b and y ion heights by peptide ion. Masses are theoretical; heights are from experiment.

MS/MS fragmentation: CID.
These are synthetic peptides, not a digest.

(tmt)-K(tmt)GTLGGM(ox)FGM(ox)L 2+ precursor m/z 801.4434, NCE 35
486.816:8 <b6++>
560.333:23 <b7++>
587.428:31 <b1>
630.263:31 <y5>
633.868:46 <b8++>
644.450:8 <b2>
662.378:69 <b9++>
735.896:100 <b10++>
744.305:46 <y7>
745.497:23 <b3>
858.581:31 <b4>
915.603:15 <b5>
972.624:8 <b6>
1119.660:15 <b7>

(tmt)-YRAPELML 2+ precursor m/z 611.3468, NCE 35
263.142:6 <y2>
359.216:4 <b4++>
376.226:3 <y3>
393.234:5 <b1>
415.234:5 <y7++>
423.737:78 <b5++>
480.279:80 <b6++>
505.269:2 <y4>
545.799:100 <b7++>
549.335:11 <b2>
602.322:38 <y5>
620.372:6 <b3>
673.359:3 <y6>
717.424:2 <b4>
829.460:32 <y7>
846.467:15 <b5>
959.551:25 <b6>
1090.592:5 <b7>

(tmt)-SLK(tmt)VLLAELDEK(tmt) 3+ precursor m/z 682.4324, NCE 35
317.202:2 <b1>
376.276:20 <y1>
394.276:9 <b3++>
430.286:10 <b2>
443.810:19 <b4++>
500.352:50 <b5++>
505.318:38 <y2>
523.800:1 <y7++>
556.894:44 <b6++>
580.342:1 <y8++>
592.413:100 <b7++>
620.345:35 <y3>
629.876:5 <y9++>
656.934:51 <b8++>
713.476:32 <b9++>
733.429:21 <y4>
770.989:57 <b10++>
787.544:1 <b3>
808.505:5 <y10++>
835.511:10 <b11++>
862.472:15 <y5>
865.047:3 <y11++>
886.613:2 <b4>
933.509:21 <y6>
999.697:2 <b5>
1046.593:10 <y7>
1112.781:2 <b6>
1159.677:4 <y8>
1183.818:1 <b7>
1312.860:2 <b8>

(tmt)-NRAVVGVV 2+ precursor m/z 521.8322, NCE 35
217.155:2 <y2>
274.176:1 <y3>
335.714:9 <b4++>
344.213:3 <b1>
350.229:3 <y7++>
373.245:2 <y4>
385.248:10 <b5++>
413.758:43 <b6++>
463.293:58 <b7++>
472.313:100 <y5>
500.314:38 <b2>
543.350:2 <y6>
571.351:2 <b3>
670.420:5 <b4>
699.451:3 <y7>
769.488:7 <b5>
826.510:13 <b6>
925.578:5 <b7>

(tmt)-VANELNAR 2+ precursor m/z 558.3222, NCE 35
175.119:15 <y1>
246.156:5 <y2>
301.666:20 <y5++>
329.239:33 <b1>
358.688:1 <y6++>
360.199:5 <y3>
394.206:1 <y7++>
400.276:21 <b2>
473.283:93 <y4>
514.319:28 <b3>
602.326:8 <y5>
643.361:100 <b4>
716.369:20 <y6>
756.445:42 <b5>
787.406:78 <y7>
870.488:33 <b6>
941.525:34 <b7>

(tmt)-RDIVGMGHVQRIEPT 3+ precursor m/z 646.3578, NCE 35
217.118:11 <y2>
251.153:5 <b2++>
357.229:1 <b4++>
386.271:5 <b1>
451.260:4 <b6++>
479.771:5 <b7++>
490.270:7 <y8++>
501.298:7 <b2>
518.780:3 <y9++>
548.300:43 <b8++>
584.301:8 <y10++>
597.834:17 <b9++>
612.811:29 <y11++>
614.382:16 <b3>
615.346:15 <y5>
661.864:4 <b10++>
662.346:5 <y12++>
713.451:3 <b4>
718.888:8 <y13++>
739.914:15 <b11++>
743.405:20 <y6>
770.472:4 <b5>
796.456:8 <b12++>
842.473:19 <y7>
860.978:100 <b13++>
901.513:4 <b6>
958.534:7 <b7>
979.532:4 <y8>
1036.553:4 <y9>

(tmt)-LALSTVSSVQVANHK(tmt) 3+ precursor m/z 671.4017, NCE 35
257.171:10 <y2++>
314.192:10 <y3++>
343.254:16 <b1>
349.711:13 <y4++>
376.276:74 <y1>
399.245:52 <y5++>
414.291:16 <b2>
463.274:16 <y6++>
512.809:13 <y7++>
513.335:55 <y2>
527.375:19 <b3>
556.325:19 <y8++>
599.841:23 <y9++>
614.407:48 <b4>
627.378:74 <y3>
649.375:100 <y10++>
698.415:94 <y4>
699.899:26 <y11++>
715.455:26 <b5>
743.415:16 <y12++>
797.483:32 <y5>
799.957:13 <y13++>
814.524:29 <b6>
818.965:39 <b14++>
835.475:52 <y14++>
901.556:19 <b7>
925.542:26 <y6>
988.588:10 <b8>
1024.610:6 <y7>
1087.656:6 <b9>
1111.642:10 <y8>
1198.674:3 <y9>
1215.715:10 <b10>
1314.783:6 <b11>
1385.820:3 <b12>
1499.863:3 <b13>

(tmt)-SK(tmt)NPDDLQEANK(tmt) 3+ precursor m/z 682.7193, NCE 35
317.202:1 <b1>
337.734:2 <b2++>
376.276:7 <y1>
394.755:7 <b3++>
443.282:2 <b4++>
490.319:12 <y2>
500.795:61 <b5++>
523.788:1 <y7++>
558.308:100 <b6++>
561.356:22 <y3>
581.301:1 <y8++>
614.851:16 <b7++>
629.827:4 <y9++>
674.460:5 <b2>
690.398:13 <y4>
743.401:29 <b9++>
778.920:13 <b10++>
788.503:4 <b3>
818.457:8 <y5>
835.941:5 <b11++>
865.478:2 <y11++>
931.541:33 <y6>
1000.583:1 <b5>
1046.568:14 <y7>
1115.610:2 <b6>
1228.694:2 <b7>
1258.648:2 <y9>

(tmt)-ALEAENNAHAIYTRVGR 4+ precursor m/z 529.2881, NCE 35
175.119:3 <y1>
232.140:2 <y2>
244.159:2 <y4++>
294.682:1 <y5++>
301.207:5 <b1>
331.209:5 <y3>
358.205:57 <y9+++>
376.214:15 <y6++>
381.884:18 <y10+++>
414.291:31 <b2>
419.899:26 <y11+++>
432.756:27 <y7++>
457.913:44 <y12+++>
468.275:100 <y8++>
487.310:8 <y4>
500.927:16 <y13+++>
524.606:17 <y14+++>
536.804:74 <y9++>
543.334:59 <b3>
567.620:11 <y15+++>
572.323:84 <y10++>
588.358:2 <y5>
590.301:13 <b9++>
595.314:6 <b14+++>
605.315:1 <y16+++>
614.371:47 <b4>
625.820:10 <b10++>
628.337:2 <b15+++>
629.344:70 <y11++>
647.344:5 <b16+++>
682.362:4 <b11++>
686.366:76 <y12++>
743.414:52 <b5>
750.887:5 <y13++>
751.421:12 <y6>
786.406:7 <y14++>
850.927:3 <y15++>
857.457:13 <b6>
864.505:2 <y7>
935.542:1 <y8>
971.500:4 <b7>
1042.537:6 <b8>